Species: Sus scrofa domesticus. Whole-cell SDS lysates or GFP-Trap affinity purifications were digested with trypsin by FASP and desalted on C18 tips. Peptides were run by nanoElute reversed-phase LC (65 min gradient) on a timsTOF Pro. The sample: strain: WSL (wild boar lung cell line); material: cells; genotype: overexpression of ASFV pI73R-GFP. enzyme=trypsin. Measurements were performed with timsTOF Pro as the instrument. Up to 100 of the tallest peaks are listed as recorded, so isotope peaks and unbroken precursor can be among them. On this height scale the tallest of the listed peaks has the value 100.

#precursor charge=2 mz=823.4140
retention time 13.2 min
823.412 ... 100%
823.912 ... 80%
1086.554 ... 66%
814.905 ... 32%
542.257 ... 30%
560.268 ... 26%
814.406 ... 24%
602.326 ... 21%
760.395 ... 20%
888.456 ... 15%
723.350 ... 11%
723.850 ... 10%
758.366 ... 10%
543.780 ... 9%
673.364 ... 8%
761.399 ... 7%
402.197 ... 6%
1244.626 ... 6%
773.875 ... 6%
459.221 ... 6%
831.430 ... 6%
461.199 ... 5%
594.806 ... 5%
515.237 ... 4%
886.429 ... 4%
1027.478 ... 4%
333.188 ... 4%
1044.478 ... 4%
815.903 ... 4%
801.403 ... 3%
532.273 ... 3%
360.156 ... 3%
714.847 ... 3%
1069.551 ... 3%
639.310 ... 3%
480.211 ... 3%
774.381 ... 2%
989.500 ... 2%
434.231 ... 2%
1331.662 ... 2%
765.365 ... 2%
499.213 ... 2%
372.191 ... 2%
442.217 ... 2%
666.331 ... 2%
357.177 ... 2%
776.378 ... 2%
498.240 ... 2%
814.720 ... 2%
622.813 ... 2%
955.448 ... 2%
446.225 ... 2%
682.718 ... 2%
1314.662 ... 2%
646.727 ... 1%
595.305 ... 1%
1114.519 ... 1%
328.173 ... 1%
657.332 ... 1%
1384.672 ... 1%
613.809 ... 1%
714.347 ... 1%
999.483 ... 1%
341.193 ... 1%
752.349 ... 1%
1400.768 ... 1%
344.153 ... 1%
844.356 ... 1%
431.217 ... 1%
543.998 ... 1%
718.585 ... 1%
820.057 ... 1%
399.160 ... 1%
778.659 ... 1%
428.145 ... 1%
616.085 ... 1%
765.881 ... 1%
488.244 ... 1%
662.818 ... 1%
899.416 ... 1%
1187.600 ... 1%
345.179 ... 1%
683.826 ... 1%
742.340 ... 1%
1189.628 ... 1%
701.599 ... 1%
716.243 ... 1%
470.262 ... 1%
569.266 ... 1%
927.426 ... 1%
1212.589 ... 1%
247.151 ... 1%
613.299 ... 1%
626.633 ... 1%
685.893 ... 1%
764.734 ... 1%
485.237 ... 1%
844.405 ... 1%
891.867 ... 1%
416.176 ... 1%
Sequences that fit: {"VTNSGTPTGASAPATSAR": "confident, 99%"}
Mods: none
Formula: C66H112N22O27
Precursor mass error: +4.1 ppm
Share of listed intensity explained: 85%
Bonds covered: 14 of 17
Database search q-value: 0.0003
Precursor neutral mass: 1644.813 Da
Residues whose order the peaks leave open: P13-A14, S16-R18
Ions assigned: y3 333.188; int. GTPT 357.177; b4 402.197; y4 434.231; b5 459.221; int. PTGASA 485.237; y5-NH3 488.244; a6 532.273; b6-H2O 542.257; y12++ 543.780; b6 560.268; y6 602.326; y14-H2O++ 613.809; y14++ 622.813; b7-H2O 639.310; y15++ 666.331; y7 673.364; y16-H2O++ 714.347; y16-NH3++ 714.847; y16++ 723.350; y16++ isotope 723.850; b8 758.366; y8 760.395; y8 isotope 761.399; y17-NH3++ 765.365; y17++ 773.875; y17++ isotope 774.381; precursor-H2O++ 814.406; precursor-NH3++ 814.905; precursor++ 823.412; precursor++ isotope 823.912; y9 831.430; b10 886.429; y10 888.456; b11-H2O 955.448; y11 989.500; b12-NH3 1027.478; y12 1086.554; y13 1187.600; b14 1212.589; y14 1244.626; y15 1331.662